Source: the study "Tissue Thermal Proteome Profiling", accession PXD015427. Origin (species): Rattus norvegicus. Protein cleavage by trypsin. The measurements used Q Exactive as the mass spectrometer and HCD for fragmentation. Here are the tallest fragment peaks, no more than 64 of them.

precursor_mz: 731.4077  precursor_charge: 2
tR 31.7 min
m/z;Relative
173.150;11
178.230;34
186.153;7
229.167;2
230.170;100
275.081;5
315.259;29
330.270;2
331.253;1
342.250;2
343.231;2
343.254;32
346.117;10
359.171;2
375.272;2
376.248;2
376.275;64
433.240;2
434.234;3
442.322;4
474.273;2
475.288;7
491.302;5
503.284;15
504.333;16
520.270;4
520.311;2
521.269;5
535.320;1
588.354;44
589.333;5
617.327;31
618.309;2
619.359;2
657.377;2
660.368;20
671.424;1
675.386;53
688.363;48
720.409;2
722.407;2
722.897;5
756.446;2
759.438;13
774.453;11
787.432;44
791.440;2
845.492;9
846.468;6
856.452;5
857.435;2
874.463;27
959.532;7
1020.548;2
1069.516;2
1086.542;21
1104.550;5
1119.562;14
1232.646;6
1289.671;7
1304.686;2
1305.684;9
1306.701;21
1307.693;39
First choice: [TMT6plex]-IC[Carbamidomethyl]NAVSPDK[TMT6plex]
Reliability: near certain, 99%
Modified residues: a TMT 6/10/11-plex tag on the N-terminus, carbamidomethylation on C2 and a TMT 6/10/11-plex tag on K9
Theoretical neutral mass: 1460.8063 Da
Error: -3.7 ppm
Explained intensity: 76%
Bonds covered: 8 of 8
Protein match: methenyltetrahydrofolate cyclohydrolase (Mthfd2, A0A8I6GID3)
Residues: 187-195
Organism: Rattus norvegicus
Precursor neutral mass: 1460.801 Da
Order taken from the database: none
Labelled peaks: 230.170 -> cleaved tag | 275.081 -> internal-C[Carbamidomethyl]N | 315.259 -> a1 | 343.254 -> b1 | 346.117 -> internal-C[Carbamidomethyl]NA | 376.275 -> y1 | 474.273 -> y2-NH3 | 475.288 -> a2 | 491.302 -> y2 | 503.284 -> b2 | 588.354 -> y3 | 589.333 -> a3 | 617.327 -> b3 | 657.377 -> y4-H2O | 660.368 -> a4 | 675.386 -> y4 | 688.363 -> b4 | 722.407 -> prec-H2O++ | 722.897 -> prec-NH3++ | 756.446 -> y5-H2O | 759.438 -> a5 | 774.453 -> y5 | 787.432 -> b5 | 845.492 -> y6 | 846.468 -> a6 | 856.452 -> b6-H2O | 857.435 -> b6-NH3 | 874.463 -> b6 | 959.532 -> y7 | 1069.516 -> b8-NH3 | 1086.542 -> b8 | 1119.562 -> y8